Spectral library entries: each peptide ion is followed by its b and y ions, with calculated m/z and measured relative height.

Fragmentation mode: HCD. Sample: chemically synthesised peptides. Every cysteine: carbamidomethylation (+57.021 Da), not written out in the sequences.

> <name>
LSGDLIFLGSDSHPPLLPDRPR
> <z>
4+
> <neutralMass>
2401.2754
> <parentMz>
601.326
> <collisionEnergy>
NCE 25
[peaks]
175.12 [0.04] = y1
201.12 [0.30] = b2
214.64 [0.03] = y3 2+
373.17 [0.19] = b4
486.26 [0.17] = b5
496.26 [0.03] = y13 3+
515.27 [0.24] = y14 3+
530.82 [0.16] = y9 2+
552.97 [0.22] = y15 3+
599.34 [0.11] = b6
599.35 [0.11] = y10 2+
601.99 [1.00] = y16 3+
639.68 [0.38] = y17 3+
640.35 [0.22] = y5
642.86 [0.04] = y11 2+
677.38 [0.17] = y18 3+
700.38 [0.06] = y12 2+
715.72 [0.04] = y19 3+
734.73 [0.41] = y20 3+
743.89 [0.09] = y13 2+
746.41 [0.04] = b7
763.74 [0.42] = y21 3+
772.40 [0.53] = y14 2+
828.94 [0.23] = y15 2+
902.48 [0.36] = y16 2+
959.02 [0.09] = y17 2+

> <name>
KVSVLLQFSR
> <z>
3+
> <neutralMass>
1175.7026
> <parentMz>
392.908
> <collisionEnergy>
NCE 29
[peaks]
175.12 [0.32] = y1
205.11 [0.03] = y3 2+
228.17 [0.03] = b2
262.15 [0.32] = y2
315.20 [0.02] = b3
409.22 [0.99] = y3
414.27 [0.42] = b4
527.36 [0.74] = b5
537.28 [1.00] = y4
640.44 [0.14] = b6
650.36 [0.23] = y5

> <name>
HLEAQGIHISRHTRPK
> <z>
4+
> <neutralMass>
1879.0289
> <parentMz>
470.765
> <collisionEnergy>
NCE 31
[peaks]
147.11 [0.06] = y1
244.17 [0.02] = y2
251.15 [0.32] = b2
290.15 [0.06] = b5 2+
318.66 [0.10] = b6 2+
377.89 [0.37] = y9 3+
380.19 [0.09] = b3
414.89 [0.04] = b11 3+
415.58 [0.05] = y10 3+
434.59 [0.06] = y11 3+
441.26 [0.13] = y7 2+
443.73 [0.09] = b8 2+
451.23 [0.11] = b4
477.28 [0.06] = y12 3+
497.80 [0.43] = y8 2+
500.96 [0.05] = y13 3+
543.97 [0.17] = y14 3+
566.33 [1.00] = y9 2+
579.29 [0.04] = b5
581.66 [0.18] = y15 3+
622.87 [0.08] = y10 2+
636.31 [0.34] = b6
638.37 [0.03] = y5
651.38 [0.47] = y11 2+
715.41 [0.12] = y12 2+
749.39 [0.12] = b7
750.93 [0.23] = y13 2+
815.45 [0.09] = y14 2+

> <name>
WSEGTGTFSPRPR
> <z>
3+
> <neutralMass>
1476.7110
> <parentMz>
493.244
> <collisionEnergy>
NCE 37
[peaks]
175.12 [0.26] = y1
263.17 [0.07] = y4 2+
272.17 [0.26] = y2
306.68 [0.08] = y5 2+
380.22 [0.13] = y6 2+
430.74 [0.10] = y7 2+
459.25 [0.40] = y8 2+
509.78 [0.25] = y9 2+
525.33 [0.14] = y4
538.29 [0.95] = y10 2+
602.81 [0.56] = y11 2+
612.36 [0.14] = y5
646.32 [1.00] = y12 2+
759.43 [0.09] = y6
860.47 [0.04] = y7
917.50 [0.08] = y8
1075.56 [0.04] = y10

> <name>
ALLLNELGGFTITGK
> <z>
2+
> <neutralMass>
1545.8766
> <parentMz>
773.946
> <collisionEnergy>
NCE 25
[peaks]
147.11 [0.03] = y1
185.13 [0.35] = b2
204.13 [0.17] = y2
298.21 [0.84] = b3
305.18 [0.36] = y3
411.30 [0.18] = b4
418.27 [0.09] = y4
519.31 [0.12] = y5
525.34 [0.08] = b5
568.80 [0.04] = y11 2+
625.34 [0.13] = y12 2+
654.38 [0.23] = b6
666.38 [0.07] = y6
681.89 [0.21] = y13 2+
723.40 [0.23] = y7
738.43 [0.02] = y14 2+
767.47 [0.08] = b7
780.43 [1.00] = y8
824.49 [0.03] = b8
881.51 [0.01] = b9
893.51 [0.64] = y9
1022.55 [0.33] = y10
1028.58 [0.03] = b10
1129.63 [0.03] = b11
1136.59 [0.90] = y11
1242.71 [0.02] = b12
1249.68 [0.39] = y12
1343.76 [0.02] = b13
1362.76 [0.09] = y13

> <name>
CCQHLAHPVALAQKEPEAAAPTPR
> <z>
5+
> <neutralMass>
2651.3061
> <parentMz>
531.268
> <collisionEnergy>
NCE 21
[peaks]
175.12 [0.01] = y1
235.64 [0.56] = y4 2+
271.16 [0.11] = y5 2+
272.17 [0.06] = y2
306.68 [0.01] = y6 2+
368.50 [0.01] = b9 3+
373.22 [0.06] = y3
392.18 [0.02] = b10 3+
453.55 [0.02] = b12 3+
454.19 [0.02] = b7 2+
470.27 [1.00] = y4
496.24 [0.01] = b13 3+
541.31 [0.12] = y5
552.25 [0.03] = b9 2+
581.95 [0.01] = b15 3+
582.66 [0.01] = y17 3+
587.77 [0.04] = b10 2+
612.35 [0.03] = y6
644.31 [0.04] = b11 2+
647.84 [0.01] = y12 2+
657.32 [0.15] = b17 3+
679.83 [0.04] = b12 2+
681.00 [0.61] = b18 3+
683.36 [0.03] = y13 2+
704.68 [0.91] = b19 3+
728.35 [0.26] = b20 3+
743.86 [0.04] = b13 2+
775.42 [0.02] = y15 2+
872.42 [0.01] = b15 2+
1020.99 [0.01] = b18 2+

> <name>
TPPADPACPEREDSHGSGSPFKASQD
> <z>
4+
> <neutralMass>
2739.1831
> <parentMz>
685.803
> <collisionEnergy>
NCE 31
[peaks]
134.04 [0.04] = y1
199.11 [0.51] = b2
262.10 [0.09] = y2
296.16 [0.05] = b3
349.14 [0.07] = y3
367.20 [0.03] = b4
396.70 [0.11] = y7 2+
420.17 [0.04] = y4
440.21 [0.04] = y8 2+
482.22 [0.05] = b5
548.27 [0.07] = y5
568.92 [0.07] = y16 3+
609.28 [0.07] = y12 2+
644.29 [0.04] = y18 3+
652.80 [0.16] = y13 2+
661.30 [0.34] = b12 2+
710.31 [0.03] = y14 2+
753.66 [0.49] = y21 3+
792.00 [0.12] = y22 3+
792.39 [0.36] = y7
798.03 [0.05] = b23 3+
815.68 [0.10] = y23 3+
848.03 [1.00] = y24 3+
879.42 [0.09] = y8
936.44 [0.10] = y9
965.93 [0.10] = y18 2+
1023.47 [0.08] = y10
1045.95 [0.11] = y19 2+
1080.50 [0.19] = y11
1129.99 [0.32] = y21 2+
1187.50 [0.06] = y22 2+
1217.55 [0.04] = y12
1223.02 [0.05] = y23 2+

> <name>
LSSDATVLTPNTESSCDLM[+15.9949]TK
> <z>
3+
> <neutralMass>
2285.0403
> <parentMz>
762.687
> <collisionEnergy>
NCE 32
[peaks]
147.11 [0.19] = y1
201.12 [1.00] = b2
248.16 [0.23] = y2
395.20 [0.18] = y3
474.22 [0.13] = b5
508.28 [0.33] = y4
623.31 [0.19] = y5
674.34 [0.14] = b7
870.37 [0.27] = y7
957.40 [0.48] = y8
1187.49 [0.14] = y10
1301.53 [0.18] = y11

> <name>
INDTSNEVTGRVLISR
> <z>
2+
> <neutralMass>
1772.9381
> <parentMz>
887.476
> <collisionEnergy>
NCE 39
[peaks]
175.12 [1.00] = y1
228.13 [0.36] = b2
262.15 [0.28] = y2
343.16 [0.34] = b3
375.24 [0.20] = y3
444.21 [0.10] = b4
488.32 [0.19] = y4
500.82 [0.15] = y9 2+
587.39 [0.17] = y5
665.88 [0.06] = y12 2+
716.40 [0.67] = y13 2+
773.91 [0.08] = y14 2+
830.93 [0.10] = y15 2+
901.56 [0.08] = y8
1187.57 [0.07] = b11
1399.72 [0.06] = b13